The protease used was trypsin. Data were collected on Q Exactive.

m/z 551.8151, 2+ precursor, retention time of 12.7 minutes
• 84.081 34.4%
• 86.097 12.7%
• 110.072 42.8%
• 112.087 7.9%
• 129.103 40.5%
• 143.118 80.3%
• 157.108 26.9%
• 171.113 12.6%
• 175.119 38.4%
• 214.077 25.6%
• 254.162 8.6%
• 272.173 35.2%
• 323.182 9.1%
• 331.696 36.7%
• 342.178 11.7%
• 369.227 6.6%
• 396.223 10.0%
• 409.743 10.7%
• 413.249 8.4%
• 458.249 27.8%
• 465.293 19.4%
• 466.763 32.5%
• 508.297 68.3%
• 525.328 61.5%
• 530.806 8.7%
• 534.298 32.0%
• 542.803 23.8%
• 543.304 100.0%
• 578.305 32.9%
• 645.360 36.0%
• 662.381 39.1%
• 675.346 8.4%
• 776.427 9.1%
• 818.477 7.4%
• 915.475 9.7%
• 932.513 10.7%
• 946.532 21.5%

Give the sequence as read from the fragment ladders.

The uncharged mass of the precursor at m/z 551.8151 (2+) is 1101.616 Da.

y ladder, starting at 19.018 for water plus a proton, read from the C-terminus:
y1 175.119: +156.101 = R
y2 272.173: +97.054 = P
y4 525.328: +253.155 = a gap that may be P + R (this step gives no order)
y5 662.381: +137.053 = H
y ion 818.477: +156.096 = a gap that may be R, or G + V (this step gives no order)
y ion 932.513: +114.036 = N
From the final y ion to the full peptide (MH+): 170.11 = a gap that may be A + V, or G + L/I (this step gives no order)

Series: b; read from: N-terminus; start: a proton (1.007):
b2 171.113: +170.106 = a gap that may be A + V, or G + L/I (this step gives no order)
b4 342.178: +171.065 = a gap that may be G + N (this step gives no order)
b6 578.305: +236.127 = a gap that may be H + V (this step gives no order)

b 342.178 plus y 818.477 differs from the neutral mass plus two protons by 57.02 = G
b 342.178 plus y 662.381 differs from the neutral mass plus two protons by 99.07 = V

Reading, N- to C-terminus: <170.106>NGVH<253.155>PR (unresolved stretches are given as masses).

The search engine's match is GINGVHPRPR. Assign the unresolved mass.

GI accounts for the 170.106 gap (calc. 170.106).
PR accounts for the 253.155 gap (calc. 253.154).
Calculated mass 1101.616 Da; observed 1101.616 Da.

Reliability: 0.99
Peak assignments: 86.10 (imm. L/I) | 110.07 (imm. H) | 112.09 (imm. R-NH3) | 143.12 (a2) | 157.11 (y1-H2O) | 171.11 (b2) | 175.12 (y1) | 254.16 (y2-H2O) | 272.17 (y2) | 323.18 (y5-NH3²⁺) | 331.70 (y5²⁺) | 342.18 (b4) | 409.74 (y7²⁺) | 458.25 (y8-NH3²⁺) | 466.76 (y8²⁺) | 508.30 (y4-NH3) | 525.33 (y4) | 542.80 (parent-H2O²⁺) | 543.30 (parent-NH3²⁺) | 578.31 (b6) | 645.36 (y5-NH3) | 662.38 (y5) | 818.48 (y7) | 932.51 (y8)